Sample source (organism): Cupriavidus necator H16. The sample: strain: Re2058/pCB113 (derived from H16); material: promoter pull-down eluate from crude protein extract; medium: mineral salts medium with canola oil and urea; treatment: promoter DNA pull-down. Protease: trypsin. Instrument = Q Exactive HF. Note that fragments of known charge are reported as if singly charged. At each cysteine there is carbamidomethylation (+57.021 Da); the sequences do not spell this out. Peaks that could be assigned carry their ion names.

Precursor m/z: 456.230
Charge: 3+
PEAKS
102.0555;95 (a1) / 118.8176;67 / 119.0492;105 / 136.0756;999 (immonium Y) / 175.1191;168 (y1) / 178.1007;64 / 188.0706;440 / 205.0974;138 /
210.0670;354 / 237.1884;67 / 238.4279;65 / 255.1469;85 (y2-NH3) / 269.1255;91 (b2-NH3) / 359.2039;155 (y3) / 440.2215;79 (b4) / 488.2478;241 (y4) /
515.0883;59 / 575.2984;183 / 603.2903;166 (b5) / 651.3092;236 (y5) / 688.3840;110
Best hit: ERPGYIYESPR [almost certain, 99%]
Matched intensity: 58%; Cleavages seen: 6 of 10; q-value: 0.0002; From protein: Hypothetical membrane associated protein (H16_A2513, Q0K8S0); Residues: 83-93; Organism: Cupriavidus necator; Neutral mass: 1365.668 Da; Stretches of unproven order: E1-G4, S9-P10